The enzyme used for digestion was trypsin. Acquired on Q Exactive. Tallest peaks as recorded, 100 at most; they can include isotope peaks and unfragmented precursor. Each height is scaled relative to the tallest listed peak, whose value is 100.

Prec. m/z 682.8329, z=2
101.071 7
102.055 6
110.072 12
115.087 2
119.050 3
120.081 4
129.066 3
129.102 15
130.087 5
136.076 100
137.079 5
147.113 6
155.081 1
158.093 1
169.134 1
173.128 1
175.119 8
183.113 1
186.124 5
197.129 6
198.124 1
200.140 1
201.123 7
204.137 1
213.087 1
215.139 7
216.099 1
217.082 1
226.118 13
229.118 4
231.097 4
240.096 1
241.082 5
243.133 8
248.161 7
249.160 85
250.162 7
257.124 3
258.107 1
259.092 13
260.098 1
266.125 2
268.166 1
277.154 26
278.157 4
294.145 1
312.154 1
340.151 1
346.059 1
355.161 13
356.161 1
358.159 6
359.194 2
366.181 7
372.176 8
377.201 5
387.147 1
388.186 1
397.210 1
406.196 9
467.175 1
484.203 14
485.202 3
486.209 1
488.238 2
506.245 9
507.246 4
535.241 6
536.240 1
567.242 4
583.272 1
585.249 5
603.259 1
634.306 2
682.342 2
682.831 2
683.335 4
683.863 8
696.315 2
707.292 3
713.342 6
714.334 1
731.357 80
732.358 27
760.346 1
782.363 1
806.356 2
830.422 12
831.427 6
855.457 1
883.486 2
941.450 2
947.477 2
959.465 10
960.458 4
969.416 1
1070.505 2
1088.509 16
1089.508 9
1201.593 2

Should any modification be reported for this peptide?
None.

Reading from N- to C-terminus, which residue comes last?
Lysine (K).

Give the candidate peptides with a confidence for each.
YLEEVPQEETK (prob. 0.99)

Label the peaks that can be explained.
147.113 (y1) | 248.161 (y2) | 377.201 (y3) | 506.245 (y4) | 366.181 (y6++) | 830.422 (y7) | 959.465 (y8) | 1088.509 (y9) | 1201.593 (y10) | 277.154 (b2) | 406.196 (b3) | 535.241 (b4) | 634.306 (b5) | 731.357 (b6) | 129.102 (y1-H2O) | 130.087 (y1-NH3) | 359.194 (y3-H2O) | 488.238 (y4-H2O) | 714.334 (y6-NH3) | 941.450 (y8-H2O) | 1070.505 (y9-H2O) | 388.186 (b3-H2O) | 713.342 (b6-H2O) | 249.160 (a2) | 507.246 (a4) | 682.831 (precursor++) | 169.134 (internal-VP-CO) | 197.129 (internal-VP) | 198.124 (internal-PQ-CO) | 201.123 (internal-EV-CO) | 213.087 (internal-ET-H2O) | 215.139 (internal-LE-CO) | 226.118 (internal-PQ) | 229.118 (internal-EV) | 231.097 (internal-ET) | 240.096 (internal-QE-H2O) | 241.082 (internal-EE-H2O) | 243.133 (internal-LE) | 258.107 (internal-QE) | 259.092 (internal-EE) | 340.151 (internal-EEV-H2O) | 355.161 (internal-PQE) | 358.159 (internal-EEV) | 372.176 (internal-LEE) | 387.147 (internal-QEE) | 484.203 (internal-PQEE) | 585.249 (internal-PQEET) | 101.071 (imm Q) | 102.055 (imm E) | 136.076 (imm Y) | 137.079 (imm Y M+1) | 250.162 (a2 M+1) | 260.098 (internal-EE M+1) | 278.157 (b2 M+1) | 356.161 (internal-PQE M+1) | 485.202 (internal-PQEE M+1) | 486.209 (internal-PQEE M+2) | 536.240 (b4 M+1) | 732.358 (b6 M+1) | 831.427 (y7 M+1) | 1089.508 (y9 M+1)

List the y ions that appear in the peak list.
y1, y2, y3, y4, y6, y7, y8, y9 and y10.

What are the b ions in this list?
b2, b3, b4, b5 and b6.

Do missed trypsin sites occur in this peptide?
Missed sites: 0.